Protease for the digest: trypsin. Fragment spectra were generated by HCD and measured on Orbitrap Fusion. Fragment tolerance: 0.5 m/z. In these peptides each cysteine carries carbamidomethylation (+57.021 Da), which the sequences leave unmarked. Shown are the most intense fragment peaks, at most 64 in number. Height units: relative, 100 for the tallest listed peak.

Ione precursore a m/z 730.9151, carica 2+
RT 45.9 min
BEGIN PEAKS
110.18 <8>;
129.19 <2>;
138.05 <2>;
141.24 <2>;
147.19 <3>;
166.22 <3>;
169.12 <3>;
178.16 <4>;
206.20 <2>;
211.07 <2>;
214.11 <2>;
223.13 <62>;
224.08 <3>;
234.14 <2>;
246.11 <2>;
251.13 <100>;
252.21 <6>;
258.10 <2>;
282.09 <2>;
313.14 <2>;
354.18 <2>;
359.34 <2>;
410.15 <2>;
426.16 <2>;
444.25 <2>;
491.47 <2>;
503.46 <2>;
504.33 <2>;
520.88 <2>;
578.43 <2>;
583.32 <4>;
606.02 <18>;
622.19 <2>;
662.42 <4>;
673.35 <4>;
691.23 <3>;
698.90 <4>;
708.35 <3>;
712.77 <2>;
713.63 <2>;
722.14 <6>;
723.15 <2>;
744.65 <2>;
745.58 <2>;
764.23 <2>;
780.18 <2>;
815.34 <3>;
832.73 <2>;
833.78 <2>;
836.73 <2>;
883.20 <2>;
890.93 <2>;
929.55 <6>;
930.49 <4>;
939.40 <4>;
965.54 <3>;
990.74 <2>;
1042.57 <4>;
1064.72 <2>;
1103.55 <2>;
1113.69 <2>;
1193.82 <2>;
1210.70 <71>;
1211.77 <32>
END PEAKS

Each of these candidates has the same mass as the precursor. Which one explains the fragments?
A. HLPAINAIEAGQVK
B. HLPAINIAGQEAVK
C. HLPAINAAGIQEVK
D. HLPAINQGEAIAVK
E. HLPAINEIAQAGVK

Candidate C. Compare the matched b and y ions: 12 for A, 11 for B, 14 for C, 10 for D and 10 for E.

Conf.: 0.99
Peaks accounted for: {"147.19": "y1", "246.11": "y2", "673.35": "y6", "929.55": "y9", "1042.57": "y10", "1113.69": "y11", "1210.70": "y12", "606.02": "y12(2+)", "662.42": "y13(2+)", "251.13": "b2", "129.19": "y1-H2O", "223.13": "a2", "1211.77": "y12+i"}